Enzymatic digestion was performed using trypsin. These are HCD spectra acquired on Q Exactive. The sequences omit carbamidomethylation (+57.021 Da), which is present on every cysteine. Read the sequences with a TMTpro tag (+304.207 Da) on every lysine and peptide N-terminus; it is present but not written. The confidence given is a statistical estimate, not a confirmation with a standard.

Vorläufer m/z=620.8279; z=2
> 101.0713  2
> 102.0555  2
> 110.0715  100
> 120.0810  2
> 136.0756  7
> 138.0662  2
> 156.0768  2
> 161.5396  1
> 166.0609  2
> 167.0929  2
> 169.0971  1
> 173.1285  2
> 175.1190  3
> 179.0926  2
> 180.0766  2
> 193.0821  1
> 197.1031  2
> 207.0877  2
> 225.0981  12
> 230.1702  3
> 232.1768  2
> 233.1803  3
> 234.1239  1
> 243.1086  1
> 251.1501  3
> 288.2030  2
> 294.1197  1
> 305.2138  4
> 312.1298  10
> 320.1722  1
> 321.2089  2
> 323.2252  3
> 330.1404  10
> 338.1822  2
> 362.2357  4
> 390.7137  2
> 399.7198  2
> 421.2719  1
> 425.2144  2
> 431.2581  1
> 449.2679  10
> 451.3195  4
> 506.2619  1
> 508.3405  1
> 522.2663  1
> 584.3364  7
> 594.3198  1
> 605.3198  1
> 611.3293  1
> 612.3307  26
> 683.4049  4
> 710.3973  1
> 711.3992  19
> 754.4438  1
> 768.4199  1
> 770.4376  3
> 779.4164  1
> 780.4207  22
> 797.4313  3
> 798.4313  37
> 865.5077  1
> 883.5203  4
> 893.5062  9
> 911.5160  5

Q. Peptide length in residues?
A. A total of 9 residues.

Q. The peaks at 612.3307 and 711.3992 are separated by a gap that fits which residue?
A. The gap equals 99.0685 and corresponds to valine (V), which has a residue mass of 99.0684.

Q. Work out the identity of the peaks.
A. 193.0821 = y2+, 330.1404 = y3+, 362.2357 = b1+, 449.2679 = b2+, 612.3307 = b3+, 711.3992 = b4+, 798.4313 = b5+, 911.5160 = b6+, 312.1298 = y3-H2O+, 425.2144 = y4-H2O+, 431.2581 = b2-H2O+, 594.3198 = b3-H2O+, 780.4207 = b5-H2O+, 893.5062 = b6-H2O+, 421.2719 = a2+, 584.3364 = a3+, 683.4049 = a4+, 770.4376 = a5+, 883.5203 = a6+, 197.1031 = HS-CO internal, 207.0877 = HS-H2O internal, 225.0981 = HS internal, 251.1501 = IH internal, 320.1722 = SIH-H2O internal, 338.1822 = SIH internal, 110.0715 = immonium H, 136.0756 = immonium Y, 305.2138 = intact tag

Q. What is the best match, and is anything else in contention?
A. GSYVSIHSS
Conf.: high

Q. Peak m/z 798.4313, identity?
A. Ion: b5+. m/z: 798.4313. Corresponds to the first 5 residues (GSYVS), charge 1+.

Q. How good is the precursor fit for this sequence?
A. m/z calculated: 620.8283. Resulting error: -0.6 ppm.

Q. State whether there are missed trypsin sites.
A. Zero missed sites.

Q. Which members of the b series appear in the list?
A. b1, b2, b3, b4, b5 and b6.